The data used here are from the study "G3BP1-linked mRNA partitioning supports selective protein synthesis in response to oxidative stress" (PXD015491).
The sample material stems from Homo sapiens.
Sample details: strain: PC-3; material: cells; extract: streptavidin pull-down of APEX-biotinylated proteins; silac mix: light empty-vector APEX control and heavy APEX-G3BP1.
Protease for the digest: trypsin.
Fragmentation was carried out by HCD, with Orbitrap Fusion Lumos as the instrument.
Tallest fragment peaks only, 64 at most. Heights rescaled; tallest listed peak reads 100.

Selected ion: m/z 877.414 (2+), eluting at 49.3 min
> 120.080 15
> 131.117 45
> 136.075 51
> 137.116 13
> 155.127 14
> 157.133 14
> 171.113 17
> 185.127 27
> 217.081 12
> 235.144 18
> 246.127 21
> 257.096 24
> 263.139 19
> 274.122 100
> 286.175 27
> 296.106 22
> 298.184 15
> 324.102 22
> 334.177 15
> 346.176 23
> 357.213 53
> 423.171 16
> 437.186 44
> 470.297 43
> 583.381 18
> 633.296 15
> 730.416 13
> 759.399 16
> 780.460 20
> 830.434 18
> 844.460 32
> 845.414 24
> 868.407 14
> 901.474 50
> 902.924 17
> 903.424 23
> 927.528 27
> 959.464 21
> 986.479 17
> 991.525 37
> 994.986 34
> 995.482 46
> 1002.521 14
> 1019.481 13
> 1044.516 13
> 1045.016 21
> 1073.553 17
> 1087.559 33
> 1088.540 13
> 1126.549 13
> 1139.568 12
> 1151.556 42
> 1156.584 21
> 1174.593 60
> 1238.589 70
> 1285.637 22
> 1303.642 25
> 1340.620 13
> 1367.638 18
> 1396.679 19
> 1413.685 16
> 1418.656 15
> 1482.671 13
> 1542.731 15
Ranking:
#1 LGTDESC[Carbamidomethyl]FNM[Oxidation]ILATR[Label:13C(6)15N(4)] - 0.99
Elemental formula: C66[13C]6H118N16[15N]4O26S2
Calculated mass: 1752.8050 Da
Backbone bonds with an ion: 13 of 14
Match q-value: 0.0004
Protein: Annexin A7 (ANXA7, P20073)
Protein positions: 357-371
Observed mass: 1752.813 Da
Order taken from the database: L1-G2
Ions assigned:
| m/z | ion |
|---|---|
| 1238.59 | y10 |
| 1174.59 | y10-CH4SO |
| 357.21 | y3 |
| 470.30 | y4 |
| 1151.56 | y9 |
| 991.53 | y8 |
| 1087.56 | y9-CH4SO |
| 844.46 | y7 |
| 927.53 | y8-CH4SO |
| 185.13 | y1 |
| 286.18 | y2 |
| 1303.64 | y11-CH4SO |
| 845.41 | precursor-CH4SO²⁺ |
| 780.46 | y7-CH4SO |
| 583.38 | y5 |
| 1367.64 | y11 |
| 171.11 | b2 |
| 1418.66 | y12-CH4SO |
| 120.08 | imm F |
| 868.41 | precursor-H2O²⁺ |
| 730.42 | y6 |
| 1482.67 | y12 |